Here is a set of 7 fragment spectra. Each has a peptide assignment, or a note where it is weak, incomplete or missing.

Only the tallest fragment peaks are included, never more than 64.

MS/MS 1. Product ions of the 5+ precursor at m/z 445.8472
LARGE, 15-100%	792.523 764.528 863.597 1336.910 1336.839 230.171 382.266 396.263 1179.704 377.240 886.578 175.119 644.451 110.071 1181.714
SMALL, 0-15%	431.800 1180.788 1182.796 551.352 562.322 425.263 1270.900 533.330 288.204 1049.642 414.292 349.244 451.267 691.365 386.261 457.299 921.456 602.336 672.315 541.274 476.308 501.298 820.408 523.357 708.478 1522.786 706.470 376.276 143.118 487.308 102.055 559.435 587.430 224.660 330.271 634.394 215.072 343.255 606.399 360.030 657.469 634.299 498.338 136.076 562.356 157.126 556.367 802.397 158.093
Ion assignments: 175.119: y1+, 288.204: y2+, 425.263: y3+, 562.322: y4+, 691.365: y5+, 820.408: y6+, 921.456: y7+, 1522.786: y10+, 377.240: b1+, 476.308: b2+, 533.330: b3+, 158.093: y1-NH3+, 802.397: y6-H2O+, 349.244: a1+, 102.055: imm. E, 110.071: imm. H, 230.171: cleaved tag
Candidates, best first:
1) [TMT6plex]-FVGGIK[TMT6plex]EDTEEHHLR - fairly high
Calculated monoisotopic mass: 2224.2006 Da
Bond coverage: 11 of 14
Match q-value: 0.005
Observed mass: 2224.200 Da
Order not shown by the fragments: G4-I5, K6-D8

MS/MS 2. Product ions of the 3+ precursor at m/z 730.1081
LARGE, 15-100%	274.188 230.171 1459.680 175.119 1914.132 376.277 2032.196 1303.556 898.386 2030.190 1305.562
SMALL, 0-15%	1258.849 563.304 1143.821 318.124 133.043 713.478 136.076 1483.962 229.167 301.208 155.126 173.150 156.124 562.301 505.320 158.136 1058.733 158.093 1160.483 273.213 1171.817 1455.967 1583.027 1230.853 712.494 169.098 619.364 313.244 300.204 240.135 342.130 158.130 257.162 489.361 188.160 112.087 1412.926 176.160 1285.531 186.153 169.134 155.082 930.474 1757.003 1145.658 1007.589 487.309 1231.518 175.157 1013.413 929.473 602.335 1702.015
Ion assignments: 175.119: y1+, 274.188: y2+, 929.473: y9+, 1058.733: b3+, 1171.817: b4+, 1258.849: b5+, 1412.926: b7+, 1483.962: b8+, 1583.027: b9+, 1914.132: b12+, 158.093: y1-NH3+, 257.162: y2-NH3+, 1143.821: a4+, 1230.853: a5+, 1455.967: a8+, 112.087: imm. R-NH3, 230.171: cleaved tag, 930.474: y9+ isotope
Candidates, best first:
1) [TMT6plex]-K[TMT6plex]K[TMT6plex]NLSPGAVESDVR selected as M+1 - high
Calculated monoisotopic mass: 2186.2992 Da
Bond coverage: 8 of 13
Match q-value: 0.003
Source protein: Coatomer subunit alpha (COPA, P53621)
Protein's organism: Homo sapiens
Observed mass: 2187.302 Da (M+1 peak)
Order not shown by the fragments: K1-N3, P6-G7, E10-D12

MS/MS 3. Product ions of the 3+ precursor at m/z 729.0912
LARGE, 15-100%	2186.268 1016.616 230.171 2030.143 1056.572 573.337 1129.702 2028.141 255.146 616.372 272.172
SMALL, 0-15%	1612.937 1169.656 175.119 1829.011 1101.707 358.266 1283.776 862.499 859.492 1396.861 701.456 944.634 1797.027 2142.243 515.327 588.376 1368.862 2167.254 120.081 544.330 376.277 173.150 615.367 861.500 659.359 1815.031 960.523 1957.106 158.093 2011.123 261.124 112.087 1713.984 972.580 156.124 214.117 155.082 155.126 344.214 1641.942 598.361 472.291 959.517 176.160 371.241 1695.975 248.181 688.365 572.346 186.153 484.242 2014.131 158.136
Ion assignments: 175.119: y1+, 272.172: y2+, 371.241: y3+, 472.291: y4+, 573.337: y5+, 688.365: y6+, 959.517: y9+, 1056.572: y10+, 1169.656: y11+, 1641.942: y13+, 358.266: b1+, 544.330: b3+, 1016.616: b5+, 1129.702: b6+, 1283.776: b8+, 1396.861: b9+, 1612.937: b11+, 1713.984: b12+, 1815.031: b13+, 158.093: y1-NH3+, 255.146: y2-NH3+, 1695.975: b12-H2O+, 1797.027: b13-H2O+, 1101.707: a6+, 1368.862: a9+, 155.082: internal-PG, 484.242: internal-PGLTD, 659.359: internal-GEK[TMT6plex]D, 112.087: imm. R-NH3, 230.171: cleaved tag
Candidates, best first:
1) [TMT6plex]-KGEK[TMT6plex]DIPGLTDTTVPR - fairly high
2) K[TMT6plex]GEK[TMT6plex]DIPGLTDTTVPR - very low
These differ only in where the modification sits.
Calculated monoisotopic mass: 2184.2520 Da
Bond coverage: 13 of 15
Source protein: Small ribosomal subunit protein eS6 (RPS6, P62753)
Protein's organism: Homo sapiens
Observed mass: 2184.252 Da
Order not shown by the fragments: G2-E3, K4-D5

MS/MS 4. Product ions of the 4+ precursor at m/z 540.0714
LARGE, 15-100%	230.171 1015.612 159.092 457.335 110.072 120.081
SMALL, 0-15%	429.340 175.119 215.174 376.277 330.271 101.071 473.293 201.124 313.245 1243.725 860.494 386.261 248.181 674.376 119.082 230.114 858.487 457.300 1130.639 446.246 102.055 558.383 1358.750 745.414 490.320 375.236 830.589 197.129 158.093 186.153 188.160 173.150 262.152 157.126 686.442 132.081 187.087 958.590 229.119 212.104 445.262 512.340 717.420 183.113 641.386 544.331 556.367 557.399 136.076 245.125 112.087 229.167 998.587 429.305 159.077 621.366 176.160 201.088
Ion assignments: 175.119: y1+, 262.152: y2+, 375.236: y3+, 958.590: y6+, 1015.612: y7+, 1130.639: y8+, 1243.725: y9+, 1358.750: y10+, 457.335: b2+, 558.383: b3+, 686.442: b4+, 158.093: y1-NH3+, 245.125: y2-NH3+, 998.587: y7-NH3+, 330.271: a1+, 429.340: a2+, 512.340: internal-GPK[TMT6plex], 641.386: internal-GPK[TMT6plex]E, 101.071: imm. Q, 102.055: imm. E, 112.087: imm. R-NH3, 230.171: cleaved tag
Candidates, best first:
1) [TMT6plex]-KVTQLDLDGPK[TMT6plex]ELSR - fairly high
2) K[TMT6plex]VTQLDLDGPK[TMT6plex]ELSR - very low
These differ only in where the modification sits.
Calculated monoisotopic mass: 2156.2571 Da
Bond coverage: 11 of 14
Source protein: 28 kDa heat- and acid-stable phosphoprotein (PDAP1, Q13442)
Protein's organism: Homo sapiens
Observed mass: 2156.256 Da
Order not shown by the fragments: K1-V2, P10-E12

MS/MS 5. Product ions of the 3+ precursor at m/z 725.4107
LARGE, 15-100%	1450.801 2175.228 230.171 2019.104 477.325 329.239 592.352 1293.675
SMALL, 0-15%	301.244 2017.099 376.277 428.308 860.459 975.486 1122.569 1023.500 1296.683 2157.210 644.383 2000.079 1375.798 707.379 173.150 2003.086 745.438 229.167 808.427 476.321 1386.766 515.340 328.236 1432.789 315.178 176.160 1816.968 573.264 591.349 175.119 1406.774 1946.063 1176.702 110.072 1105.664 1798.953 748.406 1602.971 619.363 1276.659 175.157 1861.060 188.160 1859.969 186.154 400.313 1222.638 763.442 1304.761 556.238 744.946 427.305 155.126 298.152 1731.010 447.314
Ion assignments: 376.277: y1+, 619.363: y3+, 748.406: y4+, 1105.664: y5+, 1176.702: y6+, 1304.761: y7+, 1375.798: y8+, 744.946: y9++, 1731.010: y11+, 315.178: b3+, 573.264: b5+, 1798.953: b14+, 298.152: b3-NH3+, 556.238: b5-NH3+, 230.171: cleaved tag
Candidates, best first:
1) ASREEILAQAK[TMT6plex]ENEK[TMT6plex] - fairly high
Calculated monoisotopic mass: 2173.2108 Da
Bond coverage: 11 of 14
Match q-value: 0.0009
Source protein: Myosin-9 (MYH9, P35579)
Protein's organism: Homo sapiens
Observed mass: 2173.210 Da
Order not shown by the fragments: A1-R3, N13-E14

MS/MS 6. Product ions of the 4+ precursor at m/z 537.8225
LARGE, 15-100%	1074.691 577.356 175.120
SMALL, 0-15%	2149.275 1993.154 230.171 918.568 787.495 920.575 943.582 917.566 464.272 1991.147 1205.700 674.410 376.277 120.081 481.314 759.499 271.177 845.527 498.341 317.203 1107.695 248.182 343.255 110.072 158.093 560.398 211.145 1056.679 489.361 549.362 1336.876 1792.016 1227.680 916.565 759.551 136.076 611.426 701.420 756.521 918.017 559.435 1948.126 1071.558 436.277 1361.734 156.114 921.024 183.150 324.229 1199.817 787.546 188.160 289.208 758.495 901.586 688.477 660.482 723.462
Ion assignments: 376.277: y1+, 489.361: y2+, 560.398: y3+, 723.462: y4+, 1361.734: y10+, 688.477: b2+, 787.546: b3+, 1227.680: b7+, 559.435: a1+, 660.482: a2+, 759.551: a3+, 136.076: imm. Y, 230.171: cleaved tag
Candidates, best first:
1) [TMT6plex]-K[TMT6plex]TVTAMDVVYALK[TMT6plex], carrying a sodium ion in place of a proton (+21.982 Da) at an undetermined site - low
Observed mass: 2147.261 Da

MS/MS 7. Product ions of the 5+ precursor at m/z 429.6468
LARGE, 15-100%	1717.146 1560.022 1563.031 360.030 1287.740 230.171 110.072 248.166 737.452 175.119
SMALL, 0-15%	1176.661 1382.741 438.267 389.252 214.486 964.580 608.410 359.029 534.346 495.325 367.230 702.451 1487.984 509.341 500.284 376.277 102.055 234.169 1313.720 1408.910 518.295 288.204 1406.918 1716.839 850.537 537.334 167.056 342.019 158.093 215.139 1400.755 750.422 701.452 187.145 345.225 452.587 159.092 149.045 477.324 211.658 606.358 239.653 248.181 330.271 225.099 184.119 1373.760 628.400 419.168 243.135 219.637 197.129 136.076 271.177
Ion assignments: 175.119: y1+, 288.204: y2+, 389.252: y3+, 518.295: y4+, 495.325: b2+, 248.166: b2++, 608.410: b3+, 737.452: b4+, 850.537: b5+, 964.580: b6+, 1176.661: b8+, 1313.720: b9+, 1400.755: b10+, 158.093: y1-NH3+, 271.177: y2-NH3+, 500.284: y4-H2O+, 239.653: b2-NH3++, 1382.741: b10-H2O+, 330.271: a1+, 102.055: imm. E, 110.072: imm. H, 230.171: cleaved tag
Candidates, best first:
1) [TMT6plex]-KHLEINPDHSIIETLR - fairly high
2) K[TMT6plex]HLEINPDHSIIETLR - very low
These differ only in where the modification sits.
Calculated monoisotopic mass: 2143.1952 Da
Bond coverage: 12 of 15
Source protein: Heat shock protein HSP 90-alpha (HSP90AA1, P07900)
Protein's organism: Homo sapiens
Observed mass: 2143.198 Da
Order not shown by the fragments: K1-H2, P7-D8

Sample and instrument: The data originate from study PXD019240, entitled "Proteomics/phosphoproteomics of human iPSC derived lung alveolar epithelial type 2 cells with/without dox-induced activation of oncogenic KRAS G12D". The sample was taken from Homo sapiens. Proteolysis: trypsin. Instrument = Q Exactive HF-X. Where isotope peaks gave a fragment's charge, it was converted to its singly charged m/z.